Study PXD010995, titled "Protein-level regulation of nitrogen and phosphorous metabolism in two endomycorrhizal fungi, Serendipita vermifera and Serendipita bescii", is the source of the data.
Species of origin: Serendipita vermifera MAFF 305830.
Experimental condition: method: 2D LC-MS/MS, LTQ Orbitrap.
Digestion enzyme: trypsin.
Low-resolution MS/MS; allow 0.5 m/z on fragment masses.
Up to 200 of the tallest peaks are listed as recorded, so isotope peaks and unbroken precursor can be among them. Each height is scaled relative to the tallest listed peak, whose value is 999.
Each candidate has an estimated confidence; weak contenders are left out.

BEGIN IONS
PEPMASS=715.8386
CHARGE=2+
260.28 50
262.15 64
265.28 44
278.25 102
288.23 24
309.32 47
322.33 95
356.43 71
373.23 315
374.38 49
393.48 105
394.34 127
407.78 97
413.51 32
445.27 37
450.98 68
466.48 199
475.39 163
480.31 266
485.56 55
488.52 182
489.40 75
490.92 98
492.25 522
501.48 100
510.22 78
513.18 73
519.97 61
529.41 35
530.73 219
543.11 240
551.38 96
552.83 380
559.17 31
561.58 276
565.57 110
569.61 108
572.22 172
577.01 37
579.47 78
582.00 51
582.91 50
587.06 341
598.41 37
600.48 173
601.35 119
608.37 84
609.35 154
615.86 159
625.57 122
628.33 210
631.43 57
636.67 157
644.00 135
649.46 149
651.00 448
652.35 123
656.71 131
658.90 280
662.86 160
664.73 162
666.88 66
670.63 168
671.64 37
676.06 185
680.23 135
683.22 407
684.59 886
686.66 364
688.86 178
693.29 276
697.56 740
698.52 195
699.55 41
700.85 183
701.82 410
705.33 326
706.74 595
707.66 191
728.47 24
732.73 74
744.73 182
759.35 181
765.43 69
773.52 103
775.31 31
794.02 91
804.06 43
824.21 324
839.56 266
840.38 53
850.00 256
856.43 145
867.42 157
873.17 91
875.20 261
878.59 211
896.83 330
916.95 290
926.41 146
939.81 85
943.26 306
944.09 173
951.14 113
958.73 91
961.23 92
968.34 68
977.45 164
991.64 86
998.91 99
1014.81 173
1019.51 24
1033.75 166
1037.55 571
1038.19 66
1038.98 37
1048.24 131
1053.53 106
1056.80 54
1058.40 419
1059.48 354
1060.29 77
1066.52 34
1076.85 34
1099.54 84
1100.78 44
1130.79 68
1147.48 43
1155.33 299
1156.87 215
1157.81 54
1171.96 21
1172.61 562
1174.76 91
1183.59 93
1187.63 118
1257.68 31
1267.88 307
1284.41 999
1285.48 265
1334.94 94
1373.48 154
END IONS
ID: ANADYGITDDLLK, carrying a sodium ion in place of a proton (+21.982 Da) at an undetermined site, 0.90
Organism: Serendipita vermifera | Measured neutral mass: 1429.663 Da
Peak identities: 260.28 y2, 373.23 y3, 374.38 y3 isotope, 705.33 b7, 706.74 parent-H2O²⁺, 839.56 y7, 840.38 y7 isotope, 943.26 b9, 944.09 b9 isotope, 1058.40 b10, 1059.48 y9, 1060.29 y9 isotope, 1284.41 b12, 1285.48 b12 isotope